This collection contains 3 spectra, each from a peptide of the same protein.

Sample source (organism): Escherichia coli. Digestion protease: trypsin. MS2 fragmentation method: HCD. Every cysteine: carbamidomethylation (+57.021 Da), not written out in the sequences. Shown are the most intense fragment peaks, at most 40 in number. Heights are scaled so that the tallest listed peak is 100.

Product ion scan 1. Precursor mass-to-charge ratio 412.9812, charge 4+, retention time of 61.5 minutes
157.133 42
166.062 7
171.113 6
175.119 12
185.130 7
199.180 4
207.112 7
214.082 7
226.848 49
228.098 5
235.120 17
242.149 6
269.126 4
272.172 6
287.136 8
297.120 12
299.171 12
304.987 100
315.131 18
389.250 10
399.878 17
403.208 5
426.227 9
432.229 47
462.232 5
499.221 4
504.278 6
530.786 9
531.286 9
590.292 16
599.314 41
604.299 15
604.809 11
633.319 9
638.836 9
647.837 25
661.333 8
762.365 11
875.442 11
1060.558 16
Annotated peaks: 175.119 (y1 +R); 389.250 (y3 +TL); 504.278 (y4 +D); 633.319 (y5 +E); 762.365 (y6 +E); 875.442 (y7 +L); 1060.558 (y9 +GK); 530.786 (y9^2); 599.314 (y10^2 +H); 399.878 (y10^3); 647.837 (y11^2 +P); 432.229 (y11^3); 171.113 (b2 +GI); 242.149 (b3 +A); 638.836 (y11-18^2); 531.286 (y9^2 isotope)
Proposed peptide: GIAIPHGKLEEDTLR, 99%

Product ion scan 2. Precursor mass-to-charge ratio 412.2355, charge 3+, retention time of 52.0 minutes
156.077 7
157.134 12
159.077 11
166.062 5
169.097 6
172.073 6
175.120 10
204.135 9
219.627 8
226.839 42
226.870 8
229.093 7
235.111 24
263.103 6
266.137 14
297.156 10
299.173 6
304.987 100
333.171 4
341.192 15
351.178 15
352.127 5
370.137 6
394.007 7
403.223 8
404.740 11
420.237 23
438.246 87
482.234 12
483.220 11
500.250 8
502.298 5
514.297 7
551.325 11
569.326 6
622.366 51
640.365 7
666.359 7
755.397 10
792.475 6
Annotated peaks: 204.135 (y2 +GK); 341.192 (y3 +H); 438.246 (y4 +P); 219.627 (y4^2); 551.325 (y5 +I); 622.366 (y6 +A); 792.475 (y8 +GI); 159.077 (b2 +TG); 500.250 (b6); 420.237 (y4-18); 482.234 (b6-18); 483.220 (b6-17); 666.359 (b8-18); 229.093 (int(GNG))
Proposed peptide: TGIGNGIAIPHGK, 99%

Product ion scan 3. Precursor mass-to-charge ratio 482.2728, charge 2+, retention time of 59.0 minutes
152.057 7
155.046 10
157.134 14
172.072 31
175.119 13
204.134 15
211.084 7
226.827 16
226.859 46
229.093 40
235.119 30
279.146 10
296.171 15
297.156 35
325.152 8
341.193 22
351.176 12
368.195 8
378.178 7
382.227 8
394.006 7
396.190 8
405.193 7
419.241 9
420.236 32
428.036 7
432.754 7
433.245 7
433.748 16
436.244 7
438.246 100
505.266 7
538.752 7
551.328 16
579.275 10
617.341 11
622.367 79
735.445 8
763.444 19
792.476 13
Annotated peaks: 204.134 (y2 +GK); 341.193 (y3 +H); 438.246 (y4 +P); 551.328 (y5 +I); 622.367 (y6 +A); 735.445 (y7 +I); 792.476 (y8 +G); 172.072 (b2 +GN); 229.093 (b3 +G); 420.236 (y4-18); 155.046 (b2-17); 211.084 (b3-18); 325.152 (b4-17); 396.190 (b5-17); 235.119 (int(PH)); 419.241 (int(AIPH))
Proposed peptide: GNGIAIPHGK, 99%

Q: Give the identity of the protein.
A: Nitrogen regulatory protein (ptsN, P69829).

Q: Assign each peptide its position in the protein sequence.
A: TGIGNGIAIPHGK (63-75), GNGIAIPHGK (66-75), GIAIPHGKLEEDTLR (68-82).

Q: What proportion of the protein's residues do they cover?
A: 20 of 163 amino acid residues (12%).